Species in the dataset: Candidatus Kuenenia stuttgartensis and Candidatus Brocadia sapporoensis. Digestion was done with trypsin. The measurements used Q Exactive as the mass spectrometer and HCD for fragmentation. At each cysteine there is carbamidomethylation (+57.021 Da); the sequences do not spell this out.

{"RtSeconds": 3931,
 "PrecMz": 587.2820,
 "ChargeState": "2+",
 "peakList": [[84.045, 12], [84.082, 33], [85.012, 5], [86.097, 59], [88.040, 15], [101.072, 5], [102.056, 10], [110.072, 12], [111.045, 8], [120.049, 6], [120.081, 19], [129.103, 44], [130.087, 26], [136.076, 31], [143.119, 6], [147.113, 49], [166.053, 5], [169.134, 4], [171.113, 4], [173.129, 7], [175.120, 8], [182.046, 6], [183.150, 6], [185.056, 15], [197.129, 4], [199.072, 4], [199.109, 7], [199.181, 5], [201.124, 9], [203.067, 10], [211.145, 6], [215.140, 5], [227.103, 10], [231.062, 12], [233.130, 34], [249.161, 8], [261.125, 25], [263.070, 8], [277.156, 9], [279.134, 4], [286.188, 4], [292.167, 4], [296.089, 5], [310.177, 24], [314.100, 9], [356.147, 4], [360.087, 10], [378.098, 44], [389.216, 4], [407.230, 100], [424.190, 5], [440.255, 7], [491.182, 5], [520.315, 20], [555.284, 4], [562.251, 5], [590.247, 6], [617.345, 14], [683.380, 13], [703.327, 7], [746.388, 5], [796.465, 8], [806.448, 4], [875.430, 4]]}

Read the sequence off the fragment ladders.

Precursor m/z 587.2820 at 2+ works out to 1172.549 Da neutral mass.

Here is the y series, read from the C-terminus and starting from water plus a proton (19.018):
y1 147.113: +128.095 = K
y2 310.177: +163.064 = Y
y3 407.230: +97.053 = P
y4 520.315: +113.085 = L/I
y5 683.380: +163.065 = Y
y6 796.465: +113.085 = L/I
Gap between the last y ion and the whole peptide (MH+): 377.09 = a gap that this step does not resolve

Starting from a proton (1.007), the b series reads from the N-terminus:
b2 231.062: +230.055 = possibly D + D
b3 378.098: +147.036 = M(+15.99)
b4 491.182: +113.084 = L/I

Putting the steps together: (230.055 Da)M(ox)LYLPYK. This is not a full sequence. L stands for leucine or isoleucine, which have the same mass.

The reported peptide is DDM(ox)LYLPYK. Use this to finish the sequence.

DD weighs 230.054, for the gap of 230.055.
Calculated mass 1172.542 Da; observed 1172.549 Da.

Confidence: 0.99
Peak annotations: {"84.082": "Imm-K-NH3", "86.097": "Imm-L/I", "88.040": "a1", "129.103": "y1-H2O", "130.087": "y1-NH3", "136.076": "Imm-Y", "147.113": "y1", "183.150": "internal-LP-CO", "203.067": "a2", "211.145": "internal-LP", "231.062": "b2", "233.130": "internal-PY-CO", "249.161": "internal-LY-CO", "261.125": "internal-PY", "263.070": "internal-DM(ox)", "277.156": "internal-LY", "292.167": "y2-H2O", "310.177": "y2", "314.100": "b3-CH4SO", "360.087": "b3-H2O", "378.098": "b3", "407.230": "y3", "424.190": "internal-M(ox)LY", "491.182": "b4", "520.315": "y4", "555.284": "precursor-CH4SO^2", "590.247": "b5-CH4SO", "683.380": "y5", "796.465": "y6"}